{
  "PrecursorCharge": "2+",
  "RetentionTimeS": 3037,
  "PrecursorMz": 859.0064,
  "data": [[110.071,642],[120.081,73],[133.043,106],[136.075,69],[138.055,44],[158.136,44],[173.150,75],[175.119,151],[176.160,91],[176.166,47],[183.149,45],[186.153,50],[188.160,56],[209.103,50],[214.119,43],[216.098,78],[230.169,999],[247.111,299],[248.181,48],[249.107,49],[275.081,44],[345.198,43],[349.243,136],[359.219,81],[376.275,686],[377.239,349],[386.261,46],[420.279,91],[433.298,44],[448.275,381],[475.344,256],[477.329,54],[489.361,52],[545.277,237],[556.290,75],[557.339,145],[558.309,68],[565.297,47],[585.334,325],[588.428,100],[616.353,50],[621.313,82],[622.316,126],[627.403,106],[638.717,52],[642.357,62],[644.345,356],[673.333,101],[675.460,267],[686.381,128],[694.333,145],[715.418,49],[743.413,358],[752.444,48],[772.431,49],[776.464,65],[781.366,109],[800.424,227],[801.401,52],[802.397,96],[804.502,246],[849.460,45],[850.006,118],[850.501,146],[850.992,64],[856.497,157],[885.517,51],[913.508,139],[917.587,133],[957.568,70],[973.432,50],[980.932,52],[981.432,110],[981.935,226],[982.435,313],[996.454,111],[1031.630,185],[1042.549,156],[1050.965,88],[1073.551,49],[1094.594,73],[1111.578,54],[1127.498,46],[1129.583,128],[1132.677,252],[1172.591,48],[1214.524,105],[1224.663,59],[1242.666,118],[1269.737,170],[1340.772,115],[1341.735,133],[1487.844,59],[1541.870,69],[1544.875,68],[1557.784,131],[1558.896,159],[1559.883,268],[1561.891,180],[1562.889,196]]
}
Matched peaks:
376.275  y1 +K[TMT6plex]
475.344  y2 +V
588.428  y3 +L
675.460  y4 +S
804.502  y5 +E
917.587  y6 +I
1031.630  y7 +N
1132.677  y8 +T
1269.737  y9 +H
1340.772  y10 +A
377.239  b1 +[TMT6plex]-F
448.275  b2 +A
585.334  b3 +H
686.381  b4 +T
800.424  b5 +N
913.508  b6 +I
1042.549  b7 +E
1129.583  b8 +S
565.297  b8^2
1242.666  b9 +L
1341.735  b10 +V
1111.578  b8-18
556.290  b8-18^2
1224.663  b9-18
349.243  a1
420.279  a2
557.339  a3
772.431  a5
885.517  a6
850.006  p-18^2
209.103  AH internal
216.098  TN internal
110.071  imm(H)
120.081  imm(F)
230.169  intact tag
850.501  p-18^2 isotope
What it could be: {"[TMT6plex]-FAHTNIESLVK[TMT6plex]": "near certain"}
Formula: C73[13C]8H131N17[15N]2O21
Calculated monoisotopic mass: 1715.9976 Da
Mass error: +0.4 ppm
Matched intensity: 53%
Bond coverage: 10 of 10
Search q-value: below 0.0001
From protein: Protein disulfide-isomerase A3 (Pdia3, P27773)
Species: Mus musculus
Measured neutral mass: 1715.998 Da
Looks chimeric with: [TMT6plex]-DAEVVLC[Carbamidomethyl]GGTESMSQSPYC[Carbamidomethyl]VR [z=3] - y1 175.119, b3 545.277, b4 644.345, y5 694.333, b5 743.413, y6 781.366, b6 856.497, y8 996.454, b8 1073.551, y9 1127.498, y10 1214.524

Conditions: Organism of origin: Mus musculus. Sample conditions: strain: C57BL/6N; sex: male and female mixed in TMT set. Digest: trypsin. The fragmentation method was HCD, and the measurements were made on Orbitrap Exploris 240.